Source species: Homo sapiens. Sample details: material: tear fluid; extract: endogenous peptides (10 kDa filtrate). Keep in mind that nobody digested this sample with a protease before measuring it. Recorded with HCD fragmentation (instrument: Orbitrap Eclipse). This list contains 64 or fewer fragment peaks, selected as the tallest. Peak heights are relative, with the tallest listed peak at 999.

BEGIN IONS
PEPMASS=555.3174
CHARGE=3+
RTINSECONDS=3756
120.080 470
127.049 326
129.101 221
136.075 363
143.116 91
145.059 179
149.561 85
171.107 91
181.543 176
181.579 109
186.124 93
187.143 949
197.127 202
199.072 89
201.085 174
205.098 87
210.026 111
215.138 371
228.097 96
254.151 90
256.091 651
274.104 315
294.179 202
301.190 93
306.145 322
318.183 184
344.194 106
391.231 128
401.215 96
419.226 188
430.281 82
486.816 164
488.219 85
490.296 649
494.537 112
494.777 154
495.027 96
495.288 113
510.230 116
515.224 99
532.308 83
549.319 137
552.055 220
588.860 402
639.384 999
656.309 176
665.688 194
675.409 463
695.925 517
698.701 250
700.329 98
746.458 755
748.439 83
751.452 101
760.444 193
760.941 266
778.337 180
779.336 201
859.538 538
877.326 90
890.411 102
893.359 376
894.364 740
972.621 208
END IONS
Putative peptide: GSEITGFLLAGKPVFK (very high, 99%)
PTMs: none; Molecular formula: C79H126N18O21; Theoretical neutral mass: 1662.9345 Da; Bond coverage: 11 of 15; Species: Homo sapiens; Precursor neutral mass: 1662.930 Da; Residues the ladder does not order: G1-S2, G6-F7, G11-K12, F15-K16
Ions assigned: imm. F = 120.080 | b2-H2O = 127.049 | y1-H2O = 129.101 | b2 = 145.059 | internal-GK = 186.124 | internal-IT-CO = 187.143 | y3++ = 197.127 | internal-GF = 205.098 | internal-IT = 215.138 | b3-H2O = 256.091 | b3 = 274.104 | y2 = 294.179 | y5-NH3++ = 301.190 | internal-TGF = 306.145 | internal-GFL = 318.183 | internal-PVF = 344.194 | internal-ITGF = 419.226 | y8++ = 430.281 | y9++ = 486.816 | y4 = 490.296 | prec-H2O+++ = 549.319 | y11++ = 588.860 | y12++ = 639.384 | y6 = 675.409 | y13++ = 695.925 | y7 = 746.458 | y14-H2O++ = 751.452 | y14++ = 760.444 | y14++ isotope = 760.941 | y8 = 859.538 | y9 = 972.621